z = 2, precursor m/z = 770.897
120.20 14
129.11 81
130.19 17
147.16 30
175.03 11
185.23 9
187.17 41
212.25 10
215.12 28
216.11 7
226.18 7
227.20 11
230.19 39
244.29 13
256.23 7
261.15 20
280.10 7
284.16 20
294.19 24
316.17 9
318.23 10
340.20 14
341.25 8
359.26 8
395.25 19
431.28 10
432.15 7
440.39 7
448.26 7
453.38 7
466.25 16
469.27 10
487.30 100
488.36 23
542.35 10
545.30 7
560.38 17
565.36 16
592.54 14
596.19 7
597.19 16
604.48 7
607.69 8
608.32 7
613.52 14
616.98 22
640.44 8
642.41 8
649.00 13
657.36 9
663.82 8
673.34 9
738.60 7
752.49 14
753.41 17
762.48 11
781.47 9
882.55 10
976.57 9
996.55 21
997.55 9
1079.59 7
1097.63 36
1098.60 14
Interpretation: DVTKTNTTDVATFK [99%]
Modified residues: none
Explained intensity: 45%
Bond coverage: 12 of 13
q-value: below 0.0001
Protein: L-asparaginase 2 (ansB, P00805)
Taxon: Escherichia coli
Residues whose order the peaks leave open: D1-V2
Ion assignments: 120.20 -> imm(F); 129.11 -> y1-H2O; 147.16 -> y1; 187.17 -> a2; 215.12 -> b2; 294.19 -> y2; 316.17 -> b3; 395.25 -> y3; 431.28 -> b8++; 448.26 -> y4-H2O; 466.25 -> y4; 545.30 -> b5; 565.36 -> y5; 604.48 -> y11-H2O++; 613.52 -> y11++; 642.41 -> b6-NH3; 663.82 -> y12++; 781.47 -> y7; 882.55 -> y8; 976.57 -> b9; 996.55 -> y9; 997.55 -> y9 iso1; 1079.59 -> y10-H2O; 1097.63 -> y10; 1098.60 -> y10 iso1

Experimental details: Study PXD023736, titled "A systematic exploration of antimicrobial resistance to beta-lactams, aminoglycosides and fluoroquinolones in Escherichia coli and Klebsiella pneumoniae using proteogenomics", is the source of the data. Species sampled: Escherichia coli. Conditions of this sample: material: cell pellet; medium: Mueller-Hinton II broth; time: overnight culture. Digested with trypsin. Fragmentation: HCD; instrument: Orbitrap Fusion Lumos. MS2 resolution: low (0.5 m/z tolerance).